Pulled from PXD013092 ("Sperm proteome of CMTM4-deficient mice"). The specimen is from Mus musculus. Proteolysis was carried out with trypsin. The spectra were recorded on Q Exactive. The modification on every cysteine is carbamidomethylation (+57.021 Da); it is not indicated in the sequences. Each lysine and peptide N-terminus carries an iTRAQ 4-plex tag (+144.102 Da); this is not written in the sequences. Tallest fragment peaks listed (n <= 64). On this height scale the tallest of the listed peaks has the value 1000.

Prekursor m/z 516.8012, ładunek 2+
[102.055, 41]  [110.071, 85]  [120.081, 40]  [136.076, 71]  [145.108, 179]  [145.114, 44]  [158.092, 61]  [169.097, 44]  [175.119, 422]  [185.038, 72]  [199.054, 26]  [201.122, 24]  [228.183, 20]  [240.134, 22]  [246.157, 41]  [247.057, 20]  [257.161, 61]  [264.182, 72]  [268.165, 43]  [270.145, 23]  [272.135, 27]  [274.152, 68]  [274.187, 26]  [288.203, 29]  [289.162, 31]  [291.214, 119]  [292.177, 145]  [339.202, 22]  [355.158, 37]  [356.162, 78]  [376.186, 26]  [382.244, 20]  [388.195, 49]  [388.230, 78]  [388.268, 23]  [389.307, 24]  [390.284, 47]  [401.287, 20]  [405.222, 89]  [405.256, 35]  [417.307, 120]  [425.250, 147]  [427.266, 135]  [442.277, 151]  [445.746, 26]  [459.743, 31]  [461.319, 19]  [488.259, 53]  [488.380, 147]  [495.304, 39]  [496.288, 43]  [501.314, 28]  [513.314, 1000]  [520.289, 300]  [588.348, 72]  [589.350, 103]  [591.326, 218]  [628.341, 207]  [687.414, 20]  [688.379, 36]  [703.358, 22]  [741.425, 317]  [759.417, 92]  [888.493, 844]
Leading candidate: TVVM[+15.9949]PAVR
Est. probability: 0.55
Alternatives: TVVM[+15.9949]PVAR (0.20)
These differ by one swap of neighbours.
Precursor neutral mass: 1031.588 Da
Annotated peaks (top candidate):
- 145.11: intact tag
- 158.09: y1-NH3
- 175.12: y1
- 246.16: b1
- 257.16: y2-NH3
- 274.19: y2
- 425.25: y4-NH3
- 442.28: y4
- 591.33: b4
- 688.38: b5
- 759.42: b6